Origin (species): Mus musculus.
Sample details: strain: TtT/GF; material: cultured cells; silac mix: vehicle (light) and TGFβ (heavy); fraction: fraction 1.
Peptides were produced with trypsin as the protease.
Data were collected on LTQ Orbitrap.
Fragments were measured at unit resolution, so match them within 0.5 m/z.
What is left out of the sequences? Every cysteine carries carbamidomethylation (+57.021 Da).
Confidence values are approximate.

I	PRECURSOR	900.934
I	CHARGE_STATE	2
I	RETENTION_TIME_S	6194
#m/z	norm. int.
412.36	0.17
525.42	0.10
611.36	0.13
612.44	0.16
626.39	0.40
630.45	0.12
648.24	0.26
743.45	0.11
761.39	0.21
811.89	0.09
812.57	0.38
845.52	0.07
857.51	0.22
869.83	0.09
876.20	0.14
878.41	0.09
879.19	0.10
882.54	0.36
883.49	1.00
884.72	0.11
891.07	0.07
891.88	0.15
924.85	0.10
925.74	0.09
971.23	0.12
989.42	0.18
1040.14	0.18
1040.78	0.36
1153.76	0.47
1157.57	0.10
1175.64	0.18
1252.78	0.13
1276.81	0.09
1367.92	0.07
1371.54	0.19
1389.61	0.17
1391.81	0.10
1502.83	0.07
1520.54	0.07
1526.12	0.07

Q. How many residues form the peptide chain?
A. Its length is 15 residues.

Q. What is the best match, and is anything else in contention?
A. DCGTDVLDLWTLMQK[Label:13C(6)] - 99%

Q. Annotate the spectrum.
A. y3 412.36; y4 525.42; y5 626.39; b6-H2O 630.45; b6 648.24; b7-H2O 743.45; b7 761.39; y6 812.57; b8 876.20; precursor-H2O²⁺ 891.88; b9 989.42; y8 1040.78; y9 1153.76; b10-H2O 1157.57; b10 1175.64; y10 1252.78; b11 1276.81; y11 1367.92; b12 1389.61; b13-H2O 1502.83; b13 1520.54; y13 1526.12

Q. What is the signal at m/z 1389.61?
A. The m/z 1389.61 peak is b12, meaning the first 12 residues (DCGTDVLDLWTL), charge 1+.

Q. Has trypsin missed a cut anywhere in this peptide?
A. Missed sites: 0.

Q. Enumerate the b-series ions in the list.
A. b6, b7, b8, b9, b10, b11, b12 and b13.